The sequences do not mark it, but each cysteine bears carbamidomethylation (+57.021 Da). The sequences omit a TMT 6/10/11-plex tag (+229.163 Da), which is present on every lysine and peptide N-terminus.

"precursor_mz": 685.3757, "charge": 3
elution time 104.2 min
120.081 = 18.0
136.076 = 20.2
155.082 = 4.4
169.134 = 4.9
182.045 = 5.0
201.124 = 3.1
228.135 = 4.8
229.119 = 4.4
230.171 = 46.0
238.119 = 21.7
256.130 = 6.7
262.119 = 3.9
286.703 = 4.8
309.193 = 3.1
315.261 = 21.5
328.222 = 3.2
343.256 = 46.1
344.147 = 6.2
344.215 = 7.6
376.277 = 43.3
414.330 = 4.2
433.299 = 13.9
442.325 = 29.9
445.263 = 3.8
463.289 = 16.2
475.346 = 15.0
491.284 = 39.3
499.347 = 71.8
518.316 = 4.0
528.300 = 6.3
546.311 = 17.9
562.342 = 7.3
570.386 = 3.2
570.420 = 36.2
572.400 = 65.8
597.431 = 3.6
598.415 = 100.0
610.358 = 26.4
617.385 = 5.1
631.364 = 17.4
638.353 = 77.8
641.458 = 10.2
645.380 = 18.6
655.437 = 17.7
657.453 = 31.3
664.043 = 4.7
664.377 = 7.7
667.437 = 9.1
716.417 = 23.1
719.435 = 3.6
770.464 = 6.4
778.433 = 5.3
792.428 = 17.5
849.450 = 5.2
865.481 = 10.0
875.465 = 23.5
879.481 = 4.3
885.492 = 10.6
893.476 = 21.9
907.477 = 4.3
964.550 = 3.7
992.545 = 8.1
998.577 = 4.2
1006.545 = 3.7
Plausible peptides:
1. GGFFPGTVLDDM[Oxidation]PVK [high, 99%]
Modified residues: oxidation on M12 | Molecular formula: C89[13C]8H150N18[15N]2O26S | Monoisotopic mass: 2053.0960 Da | Error: +4.5 ppm | Explained intensity: 49% | Backbone bonds with an ion: 10 of 14 | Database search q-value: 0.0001 | Organism: Desulfitobacterium hafniense | Observed mass: 2053.105 Da | Order not shown by the fragments: G1-G2, P5-G6, L9-D11
Interpreted peaks:
- y1 +K, 376.277
- y2 +V, 475.346
- y3 +P, 572.400
- y3++, 286.703
- y4 +M[Oxidation], 719.435
- b2 +GG, 344.215
- b3 +F, 491.284
- b4 +F, 638.353
- b6 +PG, 792.428
- b7 +T, 893.476
- b8 +V, 992.545
- y4-CH4SO, 655.437
- y5-CH4SO, 770.464
- y6-CH4SO, 885.492
- y7-CH4SO, 998.577
- b7-H2O, 875.465
- a3, 463.289
- a4, 610.358
- a7, 865.481
- a8, 964.550
- p-CH4SO+++, 664.043
- int. PGT-H2O, 238.119
- int. PGT, 256.130
- int. LDD, 344.147
- imm. F, 120.081
- intact tag, 230.171
- p-CH4SO+++ iso1, 664.377

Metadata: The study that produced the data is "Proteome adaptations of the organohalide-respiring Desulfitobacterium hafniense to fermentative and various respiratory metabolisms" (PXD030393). Source organism: Desulfitobacterium hafniense DCB-2. Sample conditions: strain: DCB-2; material: cells; extract: OFF-Gel peptide fraction; fraction: 01. Protease used: trypsin. Tandem mass spectra were obtained on Orbitrap Fusion Lumos by means of HCD fragmentation.